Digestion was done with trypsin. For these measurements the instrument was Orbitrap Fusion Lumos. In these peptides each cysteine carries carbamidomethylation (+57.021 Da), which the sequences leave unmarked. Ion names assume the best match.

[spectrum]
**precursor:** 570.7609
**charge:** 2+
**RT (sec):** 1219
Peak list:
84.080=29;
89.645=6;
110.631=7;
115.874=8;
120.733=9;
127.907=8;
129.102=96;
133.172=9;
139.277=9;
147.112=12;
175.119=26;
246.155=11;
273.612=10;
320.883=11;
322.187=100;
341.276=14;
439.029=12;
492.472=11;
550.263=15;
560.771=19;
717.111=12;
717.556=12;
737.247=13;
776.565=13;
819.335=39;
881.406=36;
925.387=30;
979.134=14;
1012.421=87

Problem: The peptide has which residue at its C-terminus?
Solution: R, arginine.

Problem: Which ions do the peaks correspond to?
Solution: 322.19 y2 | 1012.42 y8 | 819.34 b7 | 925.39 y7 | 84.08 Imm-K-NH3 | 175.12 y1

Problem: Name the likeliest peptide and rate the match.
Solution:
- KSETEEDFR, 0.99

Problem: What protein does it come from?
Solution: Na+/Pi-cotransporter (CTM53_05810, A0A0S3UJX0), residues 336 to 344 (shared; other genes: 12).

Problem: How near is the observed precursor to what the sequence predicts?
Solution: The error is -2.0 ppm relative to the theoretical m/z of 570.7620.

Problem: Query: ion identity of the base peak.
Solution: mz=322.187; ion=y2; description=the last 2 residues (FR), charge 1+

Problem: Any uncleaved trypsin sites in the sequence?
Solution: Yes, 1: after K1.